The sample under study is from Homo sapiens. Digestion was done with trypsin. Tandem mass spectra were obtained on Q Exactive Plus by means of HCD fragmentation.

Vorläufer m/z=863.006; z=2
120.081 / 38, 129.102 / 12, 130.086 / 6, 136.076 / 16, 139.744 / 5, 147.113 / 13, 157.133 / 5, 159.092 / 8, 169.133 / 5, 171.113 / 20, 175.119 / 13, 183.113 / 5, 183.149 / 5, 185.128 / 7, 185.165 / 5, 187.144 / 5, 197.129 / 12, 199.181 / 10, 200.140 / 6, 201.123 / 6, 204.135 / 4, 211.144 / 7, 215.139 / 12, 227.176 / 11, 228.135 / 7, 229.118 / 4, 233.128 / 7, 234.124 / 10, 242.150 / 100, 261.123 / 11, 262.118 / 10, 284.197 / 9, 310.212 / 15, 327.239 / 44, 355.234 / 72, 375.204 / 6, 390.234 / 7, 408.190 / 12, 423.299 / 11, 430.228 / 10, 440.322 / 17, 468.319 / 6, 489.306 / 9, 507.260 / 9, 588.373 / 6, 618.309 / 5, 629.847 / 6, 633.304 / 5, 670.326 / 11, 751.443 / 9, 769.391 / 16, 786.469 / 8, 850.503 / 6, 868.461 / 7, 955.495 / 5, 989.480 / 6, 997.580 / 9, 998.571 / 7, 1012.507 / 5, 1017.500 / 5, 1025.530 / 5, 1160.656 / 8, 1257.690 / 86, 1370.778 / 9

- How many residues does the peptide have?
  It has 16 residues.

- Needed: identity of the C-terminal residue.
  K (lysine).

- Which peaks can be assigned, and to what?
  147.113 → y1 +K
390.234 → y4 +SGV
489.306 → y5 +V
588.373 → y6 +V
751.443 → y7 +Y
850.503 → y8 +V
997.580 → y9 +F
1257.690 → y11 +PY
1370.778 → y12 +L
171.113 → b2 +IG
242.150 → b3 +A
355.234 → b4 +L
468.319 → b5 +L
129.102 → y1-H2O
130.086 → y1-NH3
327.239 → a4
440.322 → a5
157.133 → int AL-CO
183.149 → int LP-CO
185.128 → int AL
199.181 → int LL-CO
211.144 → int LP
227.176 → int LL
233.128 → int PY-CO
261.123 → int PY
408.190 → int PYF
507.260 → int PYFV
670.326 → int PYFVY
769.391 → int PYFVYV
120.081 → immonium F
136.076 → immonium Y

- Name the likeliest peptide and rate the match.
  IGALLPYFVYVVSGVK, almost certain
Likely co-fragmented peptide: NFLTFLEELSTPEGK/2 at m/z 862.95, with y2 204.135, b2 262.118, b3 375.204, y4 430.228, y6 618.309, y9 989.480